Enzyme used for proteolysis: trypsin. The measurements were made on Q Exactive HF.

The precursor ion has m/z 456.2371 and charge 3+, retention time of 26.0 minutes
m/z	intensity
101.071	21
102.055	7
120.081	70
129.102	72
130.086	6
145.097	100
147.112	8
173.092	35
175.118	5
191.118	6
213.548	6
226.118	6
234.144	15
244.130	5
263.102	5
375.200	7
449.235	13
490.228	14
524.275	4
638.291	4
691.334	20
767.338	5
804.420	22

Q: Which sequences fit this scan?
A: TAFDKLNQSQSK
Assignment confidence: confident, 99%

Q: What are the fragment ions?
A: [(101.071, "imm Q"), (120.081, "imm F"), (129.102, "y1-H2O"), (130.086, "y1-NH3"), (145.097, "a2"), (147.112, "y1"), (173.092, "b2"), (234.144, "y2"), (244.130, "int DK"), (263.102, "int FD"), (449.235, "y4"), (524.275, "y9(2+)"), (691.334, "y6"), (804.420, "y7")]

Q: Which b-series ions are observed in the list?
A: b2.

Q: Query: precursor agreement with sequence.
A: A theoretical m/z of 456.2369 puts the error at +0.5 ppm.

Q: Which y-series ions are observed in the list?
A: y1, y2, y4, y6, y7 and y9.

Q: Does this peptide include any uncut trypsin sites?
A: 1 missed: after K5.